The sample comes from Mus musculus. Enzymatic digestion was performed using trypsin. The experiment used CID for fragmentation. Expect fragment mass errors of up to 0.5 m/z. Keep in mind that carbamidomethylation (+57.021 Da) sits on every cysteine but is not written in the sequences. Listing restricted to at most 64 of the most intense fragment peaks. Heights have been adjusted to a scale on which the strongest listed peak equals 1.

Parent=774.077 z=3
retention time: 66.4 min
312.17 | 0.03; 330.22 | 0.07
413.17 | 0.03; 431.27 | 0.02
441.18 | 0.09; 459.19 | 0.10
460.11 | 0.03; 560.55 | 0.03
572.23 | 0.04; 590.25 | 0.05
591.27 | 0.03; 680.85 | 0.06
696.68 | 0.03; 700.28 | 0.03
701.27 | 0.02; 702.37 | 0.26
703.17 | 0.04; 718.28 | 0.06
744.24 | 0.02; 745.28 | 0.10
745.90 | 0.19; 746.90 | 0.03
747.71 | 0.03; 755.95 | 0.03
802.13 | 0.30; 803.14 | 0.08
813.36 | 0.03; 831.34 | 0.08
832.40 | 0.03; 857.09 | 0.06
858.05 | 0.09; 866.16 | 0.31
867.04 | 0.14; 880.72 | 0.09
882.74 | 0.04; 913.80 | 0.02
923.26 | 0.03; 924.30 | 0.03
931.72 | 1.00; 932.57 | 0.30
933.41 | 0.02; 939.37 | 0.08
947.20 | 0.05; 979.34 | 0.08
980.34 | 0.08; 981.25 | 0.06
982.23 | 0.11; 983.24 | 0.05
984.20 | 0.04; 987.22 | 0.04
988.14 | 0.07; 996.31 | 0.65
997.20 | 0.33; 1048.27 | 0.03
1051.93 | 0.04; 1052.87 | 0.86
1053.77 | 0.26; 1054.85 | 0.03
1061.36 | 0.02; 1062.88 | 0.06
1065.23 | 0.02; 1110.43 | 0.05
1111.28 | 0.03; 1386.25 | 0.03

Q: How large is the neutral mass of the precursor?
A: 2319.209 Da. Working: subtract the proton mass 1.00728 from the m/z, then multiply by 3.

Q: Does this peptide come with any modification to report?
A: Modified: yes (a heavy SILAC label on K18 and a heavy SILAC label on K19).

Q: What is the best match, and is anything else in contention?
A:
#1 TDLEMQIEQLNEELAYLK[+6.0201]K[+6.0201] [very strong]

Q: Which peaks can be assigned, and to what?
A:
| m/z | ion |
|---|---|
| 312.17 | b3-H2O |
| 330.22 | b3 |
| 441.18 | b4-H2O |
| 459.19 | b4 |
| 460.11 | b4 M+1 |
| 560.55 | y9^2 |
| 590.25 | b5 |
| 591.27 | b5 M+1 |
| 680.85 | y11^2 |
| 700.28 | b6-H2O |
| 702.37 | y17^3 |
| 718.28 | b6 |
| 745.90 | y12^2 |
| 802.13 | y13^2 |
| 813.36 | b7-H2O |
| 831.34 | b7 |
| 832.40 | b7 M+1 |
| 866.16 | y14^2 |
| 931.72 | y15^2 |
| 996.31 | y16^2 |
| 1052.87 | y17^2 |